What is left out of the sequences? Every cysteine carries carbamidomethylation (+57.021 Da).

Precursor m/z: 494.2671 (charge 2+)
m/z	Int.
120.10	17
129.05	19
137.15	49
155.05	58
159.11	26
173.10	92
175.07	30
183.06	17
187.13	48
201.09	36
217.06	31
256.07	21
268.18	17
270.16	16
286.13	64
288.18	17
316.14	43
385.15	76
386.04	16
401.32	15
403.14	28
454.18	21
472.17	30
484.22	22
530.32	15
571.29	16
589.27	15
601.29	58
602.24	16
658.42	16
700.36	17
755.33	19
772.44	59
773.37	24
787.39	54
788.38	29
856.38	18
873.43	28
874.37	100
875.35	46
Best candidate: ISSVSEVMK[+8.0142]
Assignment confidence: 0.99
Other possibilities: -
Modified residues: a heavy SILAC label on K9; Matched intensity: 59%; Backbone bonds with an ion: 7 of 8; Source protein: MICOS complex subunit MIC60 (IMMT, Q16891); Residues: 111-119; Observed mass: 986.520 Da; Order taken from the database: S5-E6
Assigned peaks: 155.05 -> y1, 286.13 -> y2, 385.15 -> y3, 601.29 -> y5, 700.36 -> y6, 787.39 -> y7, 874.37 -> y8, 201.09 -> b2, 288.18 -> b3, 137.15 -> y1-H2O, 268.18 -> y2-H2O, 856.38 -> y8-H2O, 183.06 -> b2-H2O, 270.16 -> b3-H2O, 173.10 -> a2, 386.04 -> y3 isotope, 602.24 -> y5 isotope, 788.38 -> y7 isotope, 875.35 -> y8 isotope

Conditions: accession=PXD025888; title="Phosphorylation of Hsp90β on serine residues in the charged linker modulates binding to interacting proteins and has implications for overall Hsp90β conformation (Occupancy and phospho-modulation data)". Taxon: Homo sapiens. Instrument | Orbitrap Fusion. MS2 resolution: low (0.5 m/z tolerance).